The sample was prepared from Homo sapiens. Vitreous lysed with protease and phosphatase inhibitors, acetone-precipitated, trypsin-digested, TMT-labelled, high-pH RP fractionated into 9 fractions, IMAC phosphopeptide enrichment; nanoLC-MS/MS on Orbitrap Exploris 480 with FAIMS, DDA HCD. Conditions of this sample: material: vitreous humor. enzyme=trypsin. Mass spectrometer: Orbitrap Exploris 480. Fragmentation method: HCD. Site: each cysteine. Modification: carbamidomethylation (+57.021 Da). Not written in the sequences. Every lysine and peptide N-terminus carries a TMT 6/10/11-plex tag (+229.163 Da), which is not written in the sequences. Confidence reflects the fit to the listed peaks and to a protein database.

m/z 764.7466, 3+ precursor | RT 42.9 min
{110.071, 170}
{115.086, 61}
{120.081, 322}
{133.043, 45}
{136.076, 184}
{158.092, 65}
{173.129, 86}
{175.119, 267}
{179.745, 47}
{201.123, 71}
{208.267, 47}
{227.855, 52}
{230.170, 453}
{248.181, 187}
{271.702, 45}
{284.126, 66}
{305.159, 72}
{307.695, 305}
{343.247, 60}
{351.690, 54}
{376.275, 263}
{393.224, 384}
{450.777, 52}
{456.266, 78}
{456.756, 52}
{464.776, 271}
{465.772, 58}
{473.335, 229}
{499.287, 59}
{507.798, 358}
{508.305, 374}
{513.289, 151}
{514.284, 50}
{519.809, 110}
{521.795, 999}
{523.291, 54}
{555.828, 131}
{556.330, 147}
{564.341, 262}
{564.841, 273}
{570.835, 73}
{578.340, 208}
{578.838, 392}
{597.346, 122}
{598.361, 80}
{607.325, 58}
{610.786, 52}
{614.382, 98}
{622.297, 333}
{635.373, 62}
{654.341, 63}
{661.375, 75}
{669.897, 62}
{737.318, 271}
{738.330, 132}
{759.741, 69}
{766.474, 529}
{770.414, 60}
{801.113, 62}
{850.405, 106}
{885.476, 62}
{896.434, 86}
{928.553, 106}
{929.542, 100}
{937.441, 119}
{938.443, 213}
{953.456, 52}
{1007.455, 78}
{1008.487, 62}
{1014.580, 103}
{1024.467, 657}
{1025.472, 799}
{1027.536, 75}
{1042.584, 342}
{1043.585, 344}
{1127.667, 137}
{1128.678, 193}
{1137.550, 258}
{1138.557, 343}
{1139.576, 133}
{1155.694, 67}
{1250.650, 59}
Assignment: RIDLSNNLISSIDNDAFR (secure, 99%)
Modifications: only the fixed ones; Chemical formula: C95[13C]4H163N28[15N]O33; Matched intensity: 53%; Backbone bonds with an ion: 11 of 17; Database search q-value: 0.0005; Source protein: Opticin (OPTC, Q9UBM4); Location: 181-198; Taxon: Homo sapiens; Stretches of unproven order: R1-D3, L4-N6, N14-D15, A16-F17
Fragment annotation:
521.80  b7++
1025.47  y9+ iso1
1024.47  y9+
230.17  whole tag
393.22  y3+
1043.59  b7+ iso1
1138.56  y10+ iso1
1042.58  b7+
622.30  y5+
120.08  immonium F
307.70  b3++
737.32  y6+
464.78  b6++
175.12  y1+
1137.55  y10+
578.34  b8++
513.29  b7-NH3++
597.35  b3-NH3+
937.44  y8+
850.41  y7+
928.55  b6+
614.38  b3+
456.27  b6-NH3++
1007.46  y9-NH3+
305.16  y2-NH3+
158.09  y1-NH3+
1250.65  y11+